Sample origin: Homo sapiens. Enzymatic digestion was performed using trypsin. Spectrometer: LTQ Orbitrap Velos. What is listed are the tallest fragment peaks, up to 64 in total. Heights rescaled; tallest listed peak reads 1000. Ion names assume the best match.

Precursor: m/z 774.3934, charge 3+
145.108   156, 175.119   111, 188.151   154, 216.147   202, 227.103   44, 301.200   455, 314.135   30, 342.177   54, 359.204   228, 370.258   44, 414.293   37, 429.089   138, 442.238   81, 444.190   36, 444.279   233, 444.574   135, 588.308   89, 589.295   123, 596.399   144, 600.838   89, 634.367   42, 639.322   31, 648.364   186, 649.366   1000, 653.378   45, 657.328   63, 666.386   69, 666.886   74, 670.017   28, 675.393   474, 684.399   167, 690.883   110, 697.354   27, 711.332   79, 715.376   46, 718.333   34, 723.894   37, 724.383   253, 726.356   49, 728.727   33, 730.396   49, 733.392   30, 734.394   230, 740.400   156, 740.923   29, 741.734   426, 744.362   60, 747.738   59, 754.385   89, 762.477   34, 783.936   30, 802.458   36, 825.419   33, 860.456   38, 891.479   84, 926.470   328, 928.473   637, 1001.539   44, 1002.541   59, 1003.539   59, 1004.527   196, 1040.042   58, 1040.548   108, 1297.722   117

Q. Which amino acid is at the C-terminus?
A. Arginine (R)

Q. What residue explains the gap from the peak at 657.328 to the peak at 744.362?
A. The observed gap, 87.034, agrees with the residue mass of serine (S), 87.032.

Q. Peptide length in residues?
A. Peptide length = 18 residues.

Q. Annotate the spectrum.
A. 145.108 [tag ion]; 175.119 [y1]; 188.151 [a1]; 216.147 [b1]; 227.103 [internal PE]; 314.135 [internal PES]; 342.177 [y3-NH3]; 359.204 [y3]; 370.258 [internal PK[iTRAQ4plex]]; 442.238 [b3]; 589.295 [y5]; 600.838 [y9++]; 639.322 [b5-H2O]; 648.364 [b10-H3PO4++]; 649.366 [y10++]; 657.328 [b5]; 690.883 [y11-H3PO4++]; 697.354 [b10++]; 718.333 [y6]; 726.356 [b6-H2O]; 741.734 [prec-H3PO4+++]; 744.362 [b6]; 783.936 [y13-H3PO4++]; 825.419 [b7-H2O]; 891.479 [y15-H3PO4++]; 926.470 [b8-H3PO4]; 928.473 [y8]; 1004.527 [y17-H3PO4++]; 1297.722 [y10]

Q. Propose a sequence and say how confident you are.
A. [iTRAQ4plex]-APESQSVT[Phospho]PK[iTRAQ4plex]PLETEPSR
Certainty: high, 99%

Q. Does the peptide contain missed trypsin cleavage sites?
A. No missed sites.

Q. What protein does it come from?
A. Solute carrier family 41 member 3 (SLC41A3, Q96GZ6), residues 42 to 59.

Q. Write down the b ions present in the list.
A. b1, b3, b5, b6 and b10.

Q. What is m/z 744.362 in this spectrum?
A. m/z 744.362 corresponds to b6, i.e. the first 6 residues (APESQS), charge 1+.